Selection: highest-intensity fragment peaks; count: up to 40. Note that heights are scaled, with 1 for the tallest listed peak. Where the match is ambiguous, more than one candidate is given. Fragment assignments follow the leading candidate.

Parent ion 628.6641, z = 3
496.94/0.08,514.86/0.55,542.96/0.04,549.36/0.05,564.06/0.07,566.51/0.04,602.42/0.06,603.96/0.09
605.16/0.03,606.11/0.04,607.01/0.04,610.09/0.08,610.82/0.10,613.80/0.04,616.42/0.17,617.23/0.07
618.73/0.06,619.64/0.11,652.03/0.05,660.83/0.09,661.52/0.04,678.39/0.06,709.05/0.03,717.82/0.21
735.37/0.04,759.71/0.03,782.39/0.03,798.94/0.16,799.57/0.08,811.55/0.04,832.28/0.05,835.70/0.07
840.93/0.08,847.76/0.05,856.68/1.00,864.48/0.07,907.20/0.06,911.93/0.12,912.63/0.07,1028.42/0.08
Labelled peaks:
y5+	549.36
y7+ +GE	735.37
y8+ +E	864.48
y9++ +K	496.94
y12++ +NTL	660.83
y14++ +YL	798.94
y15++ +D	856.68
y16++ +T	907.20
b15++	840.93
b11++ or y11++	603.96
b13++ or y13++	717.82
Proposed sequence: ATDYLNTLKEGEVFVGK - 99%
Modified residues: none; Theoretical neutral mass: 1882.9676 Da; Precursor error: +1.5 ppm; Share of listed intensity explained: 45%; Residues whose order the peaks leave open: Y4-L5, N6-L8, G11-E12, V13-V15, G16-K17

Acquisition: Organisms in this study: Bathymodiolus thermophilus and Bathymodiolus azoricus. Experimental condition: material: gill tissue. Peptides were generated by digestion with trypsin. Fragment tolerance: 0.5 m/z.